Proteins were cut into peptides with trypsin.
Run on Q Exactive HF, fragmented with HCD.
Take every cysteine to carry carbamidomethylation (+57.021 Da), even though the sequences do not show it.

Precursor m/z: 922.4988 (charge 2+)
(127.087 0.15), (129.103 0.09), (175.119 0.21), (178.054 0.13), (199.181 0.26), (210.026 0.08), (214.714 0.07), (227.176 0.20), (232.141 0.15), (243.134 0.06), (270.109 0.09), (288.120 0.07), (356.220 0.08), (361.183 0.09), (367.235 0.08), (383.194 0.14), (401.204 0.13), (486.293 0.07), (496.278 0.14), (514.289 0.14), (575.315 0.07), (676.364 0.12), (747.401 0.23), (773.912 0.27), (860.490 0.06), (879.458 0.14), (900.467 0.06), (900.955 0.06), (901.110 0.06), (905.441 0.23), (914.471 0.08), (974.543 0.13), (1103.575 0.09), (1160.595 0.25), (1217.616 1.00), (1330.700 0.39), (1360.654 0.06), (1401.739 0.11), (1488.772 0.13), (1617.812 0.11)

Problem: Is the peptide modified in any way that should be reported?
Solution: No.

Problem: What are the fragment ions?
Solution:
175.119: y(1) +R
232.141: y(2) +G
361.183: y(3) +E
575.315: y(5) +TI
676.364: y(6) +T
747.401: y(7) +A
860.490: y(8) +I
1103.575: y(10) +EN
1160.595: y(11) +G
1217.616: y(12) +G
1330.700: y(13) +I
1401.739: y(14) +A
1488.772: y(15) +S
1617.812: y(16) +E
227.176: b(2) +II
356.220: b(3) +E
514.289: b(5) +SA
496.278: b(5)-H2O
199.181: a(2)
486.293: a(5)
243.134: int IE
270.109: int ESA-H2O
288.120: int ESA
401.204: int IESA

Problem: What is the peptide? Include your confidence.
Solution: {"IIESAIGGENIATTIEGR": "99%"}

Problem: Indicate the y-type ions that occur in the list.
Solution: y1, y2, y3, y5, y6, y7, y8, y10, y11, y12, y13, y14, y15 and y16.

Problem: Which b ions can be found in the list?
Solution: b2, b3 and b5.